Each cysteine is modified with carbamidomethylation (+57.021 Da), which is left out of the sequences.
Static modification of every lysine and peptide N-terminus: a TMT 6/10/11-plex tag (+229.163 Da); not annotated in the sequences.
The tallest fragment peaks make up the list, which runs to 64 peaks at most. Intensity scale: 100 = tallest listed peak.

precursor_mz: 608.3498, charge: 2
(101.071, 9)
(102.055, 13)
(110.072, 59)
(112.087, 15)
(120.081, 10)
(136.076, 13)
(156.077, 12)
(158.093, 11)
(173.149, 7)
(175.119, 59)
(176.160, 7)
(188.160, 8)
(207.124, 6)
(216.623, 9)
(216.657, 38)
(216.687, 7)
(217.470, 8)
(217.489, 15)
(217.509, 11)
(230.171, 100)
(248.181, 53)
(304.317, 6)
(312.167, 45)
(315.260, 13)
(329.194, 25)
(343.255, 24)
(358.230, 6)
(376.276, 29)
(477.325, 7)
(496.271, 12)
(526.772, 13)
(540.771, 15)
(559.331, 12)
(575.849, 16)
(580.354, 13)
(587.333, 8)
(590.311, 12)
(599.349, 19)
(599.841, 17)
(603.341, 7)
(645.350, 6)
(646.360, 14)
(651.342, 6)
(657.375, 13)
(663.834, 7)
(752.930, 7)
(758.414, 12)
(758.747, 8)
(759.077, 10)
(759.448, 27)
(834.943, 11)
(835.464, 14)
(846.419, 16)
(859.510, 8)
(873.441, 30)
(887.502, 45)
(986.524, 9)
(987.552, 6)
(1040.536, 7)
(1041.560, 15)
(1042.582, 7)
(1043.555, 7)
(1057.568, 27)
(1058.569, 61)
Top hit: LSESLQPGR (confidence 0.99)
Mods: only the fixed ones
Monoisotopic mass: 1214.6822 Da
Mass error: +2.3 ppm
Bonds covered: 6 of 8
Observed mass: 1214.685 Da
Stretches of unproven order: S2-E3, P7-G8
Fragment matches: intact tag = 230.17, y_1+ = 175.12, b_6+ = 887.50, y_3-NH3+ = 312.17, y_8+ = 873.44, b_5+ = 759.45, y_3+ = 329.19, b_1+ = 343.26, prec-H2O++ = 599.35, prec-NH3++ = 599.84, imm(R-NH3) = 112.09, b_4+ = 646.36, imm(E) = 102.06, y_6+ = 657.38, a_1+ = 315.26, b_3+ = 559.33, y_1-NH3+ = 158.09, imm(Q) = 101.07, a_6+ = 859.51

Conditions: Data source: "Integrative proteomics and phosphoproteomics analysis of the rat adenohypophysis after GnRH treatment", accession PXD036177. The biological source of the sample is Rattus norvegicus. Sample details: material: adenohypophysis; multiplexed conditions: negative control and GnRH (gonadorelin) treated. Enzyme used for proteolysis: trypsin. Acquisition details: instrument Q Exactive HF, fragmentation HCD.